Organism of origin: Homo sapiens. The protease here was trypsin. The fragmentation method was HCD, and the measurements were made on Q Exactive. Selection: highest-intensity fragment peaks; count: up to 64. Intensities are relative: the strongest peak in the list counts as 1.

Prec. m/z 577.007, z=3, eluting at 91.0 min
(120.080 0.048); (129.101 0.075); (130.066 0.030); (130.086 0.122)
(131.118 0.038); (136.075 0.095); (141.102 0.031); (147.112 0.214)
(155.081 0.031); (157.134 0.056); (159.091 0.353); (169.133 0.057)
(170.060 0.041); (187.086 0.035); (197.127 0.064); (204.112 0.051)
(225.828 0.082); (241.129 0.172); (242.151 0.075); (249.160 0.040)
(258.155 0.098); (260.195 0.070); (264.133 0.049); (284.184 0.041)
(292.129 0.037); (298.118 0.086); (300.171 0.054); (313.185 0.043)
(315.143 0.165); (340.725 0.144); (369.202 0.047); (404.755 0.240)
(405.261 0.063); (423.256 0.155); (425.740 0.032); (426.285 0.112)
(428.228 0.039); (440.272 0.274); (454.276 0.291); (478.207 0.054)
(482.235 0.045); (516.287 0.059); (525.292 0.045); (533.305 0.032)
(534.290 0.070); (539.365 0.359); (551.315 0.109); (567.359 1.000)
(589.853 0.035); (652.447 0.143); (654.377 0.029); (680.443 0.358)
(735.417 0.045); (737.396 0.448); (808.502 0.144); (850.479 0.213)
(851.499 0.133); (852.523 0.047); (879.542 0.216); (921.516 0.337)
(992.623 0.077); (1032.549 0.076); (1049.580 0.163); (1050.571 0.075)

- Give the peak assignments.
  {"129.101": "y1-18", "130.086": "y1-17", "136.075": "immonium Y", "147.112": "y1", "159.091": "immonium W", "169.133": "internal PV-28", "197.127": "internal PV", "241.129": "b2-17", "242.151": "internal IQ", "258.155": "b2", "260.195": "y2", "264.133": "internal QY-28", "284.184": "b5^2+", "292.129": "internal QY", "300.171": "internal LW", "313.185": "internal IQA", "315.143": "internal WQ", "340.725": "b6^2+", "369.202": "y5^2+", "404.755": "b7^2+", "423.256": "y3", "425.740": "y6^2+", "428.228": "internal LWQ", "440.272": "b8^2+", "454.276": "b4", "478.207": "internal WQY", "525.292": "y8^2+", "533.305": "y4-18", "534.290": "y4-17", "539.365": "a5", "551.315": "y4", "567.359": "b5", "589.853": "b10^2+", "652.447": "a6", "680.443": "b6", "735.417": "b12^2+", "737.396": "y5", "808.502": "b7", "850.479": "y6", "879.542": "b8", "921.516": "y7", "992.623": "b9", "1032.549": "y8-17", "1049.580": "y8"}

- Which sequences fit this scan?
  TRPVIIQALWQYIK [0.99]

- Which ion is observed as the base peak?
  For m/z 567.359, the assignment is b5: the first 5 residues (TRPVI), charge 1+.